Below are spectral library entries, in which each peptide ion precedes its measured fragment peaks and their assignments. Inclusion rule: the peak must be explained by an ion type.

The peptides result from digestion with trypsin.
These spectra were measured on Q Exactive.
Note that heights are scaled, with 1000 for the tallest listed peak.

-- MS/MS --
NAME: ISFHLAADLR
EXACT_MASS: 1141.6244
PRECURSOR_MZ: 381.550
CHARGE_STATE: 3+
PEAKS
  '288.204': 1000 "y2"
  '658.390': 415 "y6"
  '545.305': 310 "y5"
  '372.167': 256 "int. SFH"
  '175.119': 238 "y1"
  '354.157': 221 "int. SFH-H2O"
  '120.082': 181 "imm(F)"
  '223.156': 165 "int. HL-CO"
  '251.150': 151 "int. HL"
  '795.442': 109 "y7"
  '398.227': 97 "y7²⁺"
  '285.134': 86 "int. FH"
  '158.093': 73 "y1-NH3"
  '271.177': 38 "y2-NH3"
  '258.110': 28 "int. AAD"
  '257.140': 28 "int. FH-CO"
  '371.193': 26 "int. LAAD"
  '173.128': 24 "a2"
  '201.124': 22 "b2"
  '403.233': 20 "y3"
  '528.281': 17 "y5-NH3"
Est. probability: 0.99

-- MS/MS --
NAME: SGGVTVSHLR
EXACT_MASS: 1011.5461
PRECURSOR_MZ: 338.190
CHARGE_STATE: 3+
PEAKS
  '175.119': 1000 "y1"
  '512.295': 740 "y4"
  '288.204': 525 "y2"
  '712.413': 414 "y6"
  '611.366': 277 "y5"
  '271.177': 224 "y2-NH3"
  '315.169': 210 "int. GGVT"
  '110.072': 210 "imm(H)"
  '145.061': 184 "b2"
  '425.263': 118 "y3"
  '213.136': 77 "y3²⁺"
  '202.083': 59 "b3"
  '214.119': 56 "int. GGV"
Est. probability: 0.99

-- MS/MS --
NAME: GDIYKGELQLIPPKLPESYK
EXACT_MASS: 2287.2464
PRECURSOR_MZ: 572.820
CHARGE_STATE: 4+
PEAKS
  '1058.593': 1000 "y9"
  '129.102': 607 "y1-H2O"
  '961.535': 546 "y8"
  '136.076': 379 "imm(Y)"
  '623.303': 356 "y5"
  '147.113': 185 "y1"
  '736.386': 116 "y6"
  '130.087': 112 "y1-NH3"
  '101.071': 107 "imm(Q)"
  '286.140': 94 "b3"
  '292.165': 89 "y2-H2O"
  '226.155': 85 "int. PK"
  '323.207': 82 "int. PPK"
  '242.150': 81 "int. LQ"
  '397.207': 78 "y3"
  '310.177': 61 "y2"
  '763.364': 58 "b7"
  '339.238': 40 "int. PKL"
  '145.061': 39 "a2"
  '173.055': 38 "b2"
  '876.439': 37 "b8"
  '1004.495': 35 "b9"
Est. probability: 0.99

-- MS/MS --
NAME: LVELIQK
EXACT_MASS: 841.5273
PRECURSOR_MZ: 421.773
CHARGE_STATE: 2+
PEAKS
  '185.166': 1000 "a2"
  '258.145': 520 "y2-NH3"
  '243.134': 346 "int. EL"
  '129.103': 289 "y1-H2O"
  '257.161': 279 "y2-H2O"
  '630.384': 260 "y5"
  '275.172': 252 "y2"
  '215.140': 239 "int. EL-CO"
  '229.119': 234 "int. VE"
  '388.256': 223 "y3"
  '342.203': 218 "b3"
  '213.161': 172 "b2"
  '242.151': 135 "int. IQ"
  '147.113': 121 "y1"
  '501.340': 118 "y4"
  '729.452': 118 "y6"
  '101.070': 111 "imm(Q)"
  '199.181': 94 "int. LI-CO"
  '130.086': 76 "y1-NH3"
  '225.124': 68 "int. EL-H2O"
  '612.372': 66 "y5-H2O"
  '201.124': 63 "int. VE-CO"
  '356.219': 50 "int. ELI"
  '355.235': 38 "int. LIQ"
  '227.176': 36 "int. LI"
  '102.055': 34 "imm(E)"
Est. probability: 0.98